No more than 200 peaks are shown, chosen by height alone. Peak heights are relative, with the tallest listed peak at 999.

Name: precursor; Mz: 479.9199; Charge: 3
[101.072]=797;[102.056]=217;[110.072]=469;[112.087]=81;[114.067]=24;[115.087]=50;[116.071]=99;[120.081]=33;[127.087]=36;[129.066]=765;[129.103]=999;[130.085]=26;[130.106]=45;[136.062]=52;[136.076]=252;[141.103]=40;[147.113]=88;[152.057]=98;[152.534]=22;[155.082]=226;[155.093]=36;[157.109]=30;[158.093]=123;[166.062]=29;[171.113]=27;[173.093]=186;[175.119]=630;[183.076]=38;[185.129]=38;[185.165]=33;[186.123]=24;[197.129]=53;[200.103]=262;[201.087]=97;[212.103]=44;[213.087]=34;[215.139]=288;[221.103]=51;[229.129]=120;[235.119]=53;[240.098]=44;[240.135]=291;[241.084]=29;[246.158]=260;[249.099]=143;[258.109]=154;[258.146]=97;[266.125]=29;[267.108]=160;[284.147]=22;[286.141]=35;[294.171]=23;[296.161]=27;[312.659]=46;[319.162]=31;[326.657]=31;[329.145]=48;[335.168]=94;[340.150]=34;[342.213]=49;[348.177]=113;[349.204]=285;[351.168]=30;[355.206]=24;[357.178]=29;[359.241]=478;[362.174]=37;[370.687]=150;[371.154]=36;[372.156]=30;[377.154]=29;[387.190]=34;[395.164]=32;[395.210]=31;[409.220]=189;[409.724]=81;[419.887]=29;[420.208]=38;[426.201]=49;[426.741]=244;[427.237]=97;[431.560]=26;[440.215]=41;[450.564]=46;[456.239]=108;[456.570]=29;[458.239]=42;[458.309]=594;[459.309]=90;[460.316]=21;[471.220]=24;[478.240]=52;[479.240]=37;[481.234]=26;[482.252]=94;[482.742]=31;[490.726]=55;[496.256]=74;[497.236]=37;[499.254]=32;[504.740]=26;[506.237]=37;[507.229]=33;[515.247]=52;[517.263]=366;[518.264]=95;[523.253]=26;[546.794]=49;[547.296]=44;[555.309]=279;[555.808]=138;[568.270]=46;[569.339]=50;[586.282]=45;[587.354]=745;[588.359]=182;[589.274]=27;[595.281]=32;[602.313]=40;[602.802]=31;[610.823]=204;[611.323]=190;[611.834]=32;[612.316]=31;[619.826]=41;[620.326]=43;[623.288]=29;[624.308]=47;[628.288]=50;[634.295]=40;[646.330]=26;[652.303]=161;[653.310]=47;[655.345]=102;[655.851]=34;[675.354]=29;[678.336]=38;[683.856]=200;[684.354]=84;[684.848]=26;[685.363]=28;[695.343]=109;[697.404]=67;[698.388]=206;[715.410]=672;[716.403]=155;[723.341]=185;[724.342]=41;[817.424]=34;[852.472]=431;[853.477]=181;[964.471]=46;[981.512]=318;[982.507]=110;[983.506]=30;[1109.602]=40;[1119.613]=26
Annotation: 175.119: y1, 246.158: y2, 359.241: y3, 458.309: y4, 587.354: y5, 715.410: y6, 852.472: y7, 426.741: y7²⁺, 981.512: y8, 1109.602: y9, 555.309: y9²⁺, 619.826: y10²⁺, 655.345: y11²⁺, 683.856: y12²⁺, 456.239: y12³⁺, 129.066: b2, 200.103: b3, 329.145: b4, 586.282: b6, 723.341: b7, 362.174: b7²⁺, 426.201: b8²⁺, 490.726: b9²⁺, 157.109: y1-H2O, 158.093: y1-NH3, 229.129: y2-NH3, 342.213: y3-NH3, 569.339: y5-H2O, 697.404: y6-H2O, 698.388: y6-NH3, 349.204: y6-H2O²⁺, 964.471: y8-NH3, 482.252: y8-H2O²⁺, 482.742: y8-NH3²⁺, 546.794: y9-NH3²⁺, 610.823: y10-H2O²⁺, 675.354: y12-NH3²⁺, 440.215: b5-NH3, 568.270: b6-H2O, 101.072: a2, 695.343: a7, 173.093: AE-CO internal, 183.076: AE-H2O internal, 185.129: LA internal, 201.087: AE internal, 240.098: QE-H2O internal, 240.135: EK-H2O internal, 249.099: EH-H2O internal, 258.109: QE internal, 258.146: EK internal, 266.125: HQ internal, 267.108: EH internal, 357.178: QEV internal, 387.190: EKE internal, 102.056: immonium E, 110.072: immonium H, 112.087: immonium R-NH3, 456.570: y12³⁺ M+1, 459.309: y4 M+1, 460.316: y4 M+2, 547.296: y9-NH3²⁺ M+1, 555.808: y9²⁺ M+1, 588.359: y5 M+1, 611.323: y10-H2O²⁺ M+1, 620.326: y10²⁺ M+1, 655.851: y11²⁺ M+1, 684.354: y12²⁺ M+1, 724.342: b7 M+1, 853.477: y7 M+1, 982.507: y8 M+1, 983.506: y8 M+2
Sequences that fit:
1. AGAEKEHQEVLAR 99%
Calculated mass: 1436.7372 Da
Bonds covered: 12 of 12
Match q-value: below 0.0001
Source protein: Eukaryotic translation initiation factor 3 subunit A (eif3a, Q7RWT1)
Residues: 593-605
Measured neutral mass: 1436.738 Da
Order not fixed by the main ion series: none

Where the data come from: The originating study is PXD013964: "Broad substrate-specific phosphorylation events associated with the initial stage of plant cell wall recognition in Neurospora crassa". Sample species: Neurospora crassa. Digest: trypsin. Source instrument: Q Exactive.